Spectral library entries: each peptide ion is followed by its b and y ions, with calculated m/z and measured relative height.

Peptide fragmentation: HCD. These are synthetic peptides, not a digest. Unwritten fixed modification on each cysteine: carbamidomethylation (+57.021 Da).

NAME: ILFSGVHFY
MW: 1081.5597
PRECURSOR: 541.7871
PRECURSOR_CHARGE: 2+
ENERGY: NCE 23
m/z & Height (%) & ion \\
182.081 & 1 & y1 \\
227.175 & 49 & b2 \\
329.150 & 1 & y2 \\
374.244 & 5 & b3 \\
428.703 & 8 & y7++ \\
461.276 & 2 & b4 \\
466.208 & 4 & y3 \\
485.245 & 3 & y8++ \\
622.298 & 7 & y5 \\
709.330 & 19 & y6 \\
754.425 & 1 & b7 \\
856.399 & 100 & y7 \\
969.483 & 12 & y8 \\

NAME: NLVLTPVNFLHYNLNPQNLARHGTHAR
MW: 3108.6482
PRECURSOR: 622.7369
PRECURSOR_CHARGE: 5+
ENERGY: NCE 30
m/z & Height (%) & ion \\
175.119 & 13 & y1 \\
228.134 & 74 & b2 \\
327.203 & 68 & b3 \\
440.287 & 6 & b4 \\
453.244 & 45 & y8++ \\
491.259 & 5 & y13+++ \\
509.786 & 5 & y9++ \\
541.334 & 2 & b5 \\
566.808 & 37 & y10++ \\
630.837 & 13 & y11++ \\
667.009 & 18 & y17+++ \\
678.343 & 6 & y6 \\
679.363 & 100 & y12++ \\
704.703 & 5 & y18+++ \\
736.385 & 29 & y13++ \\
753.726 & 6 & y19+++ \\
791.741 & 42 & y20+++ \\
792.927 & 16 & y14++ \\
824.763 & 24 & y21+++ \\
849.948 & 31 & y15++ \\
857.114 & 94 & y22+++ \\
890.797 & 31 & y23+++ \\
931.480 & 37 & y16++ \\
1000.010 & 35 & y17++ \\
1056.552 & 10 & y18++ \\
1130.086 & 2 & y19++ \\
1187.107 & 5 & y20++ \\

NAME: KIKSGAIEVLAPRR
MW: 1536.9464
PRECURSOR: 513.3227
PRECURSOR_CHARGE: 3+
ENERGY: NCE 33
m/z & Height (%) & ion \\
175.119 & 34 & y1 \\
214.640 & 1 & y3++ \\
242.186 & 8 & b2 \\
250.159 & 2 & y4++ \\
306.701 & 2 & y5++ \\
356.235 & 11 & y6++ \\
370.281 & 1 & b3 \\
414.253 & 10 & b8++ \\
420.756 & 2 & y7++ \\
428.273 & 7 & y3 \\
463.787 & 1 & b9++ \\
477.298 & 2 & y8++ \\
499.310 & 7 & y4 \\
512.817 & 11 & y9++ \\
541.327 & 15 & y10++ \\
584.844 & 60 & y11++ \\
612.394 & 4 & y5 \\
648.891 & 100 & y12++ \\
705.433 & 35 & y13++ \\
711.462 & 3 & y6 \\
827.499 & 2 & b8 \\
840.505 & 2 & y7 \\

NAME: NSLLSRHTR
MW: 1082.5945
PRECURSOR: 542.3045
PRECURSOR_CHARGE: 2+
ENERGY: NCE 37
m/z & Height (%) & ion \\
175.119 & 100 & y1 \\
202.082 & 50 & b2 \\
276.167 & 15 & y2 \\
315.166 & 40 & b3 \\
385.225 & 9 & y6++ \\
413.226 & 36 & y3 \\
441.767 & 8 & y7++ \\
485.283 & 10 & y8++ \\
569.327 & 7 & y4 \\
671.383 & 18 & b6 \\
769.443 & 9 & y6 \\
808.442 & 8 & b7 \\
909.490 & 10 & b8 \\
969.559 & 7 & y8 \\

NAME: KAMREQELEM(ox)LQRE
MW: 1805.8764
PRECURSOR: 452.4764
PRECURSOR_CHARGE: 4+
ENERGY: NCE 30
m/z & Height (%) & ion \\
148.060 & 8 & y1 \\
273.156 & 2 & y4++ \\
304.162 & 12 & y2 \\
346.673 & 2 & y5++ \\
372.695 & 3 & b6++ \\
421.534 & 2 & b10+++ \\
432.220 & 100 & y3 \\
437.216 & 28 & b7++ \\
493.758 & 31 & b8++ \\
545.304 & 37 & y4 \\
558.279 & 43 & b9++ \\
631.797 & 12 & b10++ \\
692.340 & 11 & y5 \\
744.382 & 1 & b6 \\
873.425 & 3 & b7 \\
986.509 & 1 & b8 \\

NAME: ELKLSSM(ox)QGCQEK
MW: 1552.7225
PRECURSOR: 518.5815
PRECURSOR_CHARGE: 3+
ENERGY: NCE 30
m/z & Height (%) & ion \\
147.113 & 18 & y1 \\
243.134 & 6 & b2 \\
276.155 & 11 & y2 \\
282.626 & 2 & y4++ \\
311.137 & 2 & y5++ \\
371.229 & 7 & b3 \\
375.166 & 2 & y6++ \\
404.214 & 8 & y3 \\
448.684 & 7 & y7++ \\
484.313 & 3 & b4 \\
564.245 & 28 & y4 \\
571.345 & 3 & b5 \\
621.266 & 100 & y5 \\
656.305 & 23 & y11++ \\
658.377 & 5 & b6 \\
712.847 & 3 & y12++ \\
749.325 & 44 & y6 \\
805.412 & 4 & b7 \\
896.360 & 2 & y7 \\
1070.424 & 2 & y9 \\

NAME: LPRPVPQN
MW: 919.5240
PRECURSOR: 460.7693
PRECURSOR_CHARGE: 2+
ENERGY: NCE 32
m/z & Height (%) & ion \\
133.061 & 20 & y1 \\
232.653 & 2 & b4++ \\
261.119 & 2 & y2 \\
282.187 & 4 & b5++ \\
330.713 & 3 & b6++ \\
358.172 & 20 & y3 \\
367.245 & 8 & b3 \\
464.298 & 2 & b4 \\
563.366 & 100 & b5 \\
660.419 & 2 & b6 \\
710.394 & 2 & y6 \\
788.478 & 17 & b7 \\
807.447 & 9 & y7 \\